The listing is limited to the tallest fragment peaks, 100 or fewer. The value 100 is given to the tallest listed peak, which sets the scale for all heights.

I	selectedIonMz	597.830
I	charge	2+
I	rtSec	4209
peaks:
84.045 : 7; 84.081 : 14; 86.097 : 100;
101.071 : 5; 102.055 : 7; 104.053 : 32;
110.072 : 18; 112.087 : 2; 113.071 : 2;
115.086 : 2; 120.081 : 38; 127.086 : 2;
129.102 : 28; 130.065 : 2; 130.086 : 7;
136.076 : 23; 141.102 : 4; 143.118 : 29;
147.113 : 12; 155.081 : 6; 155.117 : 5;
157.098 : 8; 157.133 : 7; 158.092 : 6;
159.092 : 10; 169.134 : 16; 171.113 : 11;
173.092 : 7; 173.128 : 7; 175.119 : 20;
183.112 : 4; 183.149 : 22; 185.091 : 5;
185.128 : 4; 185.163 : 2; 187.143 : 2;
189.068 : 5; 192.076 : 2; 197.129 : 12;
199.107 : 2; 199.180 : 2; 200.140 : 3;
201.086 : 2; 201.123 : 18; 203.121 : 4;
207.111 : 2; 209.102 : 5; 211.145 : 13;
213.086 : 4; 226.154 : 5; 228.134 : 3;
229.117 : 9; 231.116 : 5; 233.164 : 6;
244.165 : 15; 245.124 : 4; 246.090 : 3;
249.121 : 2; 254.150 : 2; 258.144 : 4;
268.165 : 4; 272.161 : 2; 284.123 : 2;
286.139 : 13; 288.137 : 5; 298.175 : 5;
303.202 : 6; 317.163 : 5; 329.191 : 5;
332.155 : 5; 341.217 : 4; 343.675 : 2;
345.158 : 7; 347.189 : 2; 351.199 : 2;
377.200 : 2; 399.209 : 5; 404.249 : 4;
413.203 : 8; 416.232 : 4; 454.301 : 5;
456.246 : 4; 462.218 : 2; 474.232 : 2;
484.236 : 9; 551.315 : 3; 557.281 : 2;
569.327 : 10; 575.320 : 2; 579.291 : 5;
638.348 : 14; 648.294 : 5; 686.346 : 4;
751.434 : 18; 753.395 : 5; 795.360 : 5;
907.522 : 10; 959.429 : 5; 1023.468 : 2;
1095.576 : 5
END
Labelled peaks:
147.113	y_1
303.202	y_3
404.249	y_4
551.315	y_5
638.348	y_6
751.434	y_7
907.522	y_9
1095.576	y_11
157.098	b_2
288.137	b_3
345.158	b_4
130.086	y_1-NH3
129.102	a_2
317.163	a_4
246.090	int(GMG)
258.144	int(TGV)
84.081	immonium K-NH3
86.097	immonium L/I
104.053	immonium M
120.081	immonium F
Leading candidate: VGMGVISFTGVK
ID confidence: 0.99
Monoisotopic mass: 1193.6478 Da; Explained intensity: 39%; Species: Myxococcus xanthus; Neutral mass: 1193.645 Da; Stretches of unproven order: G10-V11

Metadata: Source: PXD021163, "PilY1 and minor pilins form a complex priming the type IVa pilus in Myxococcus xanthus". Sample species: Myxococcus xanthus DK 1622. Recorded for this sample: strain: DK1622 derivative. Enzymatic digestion was performed using trypsin. MS used: Q Exactive.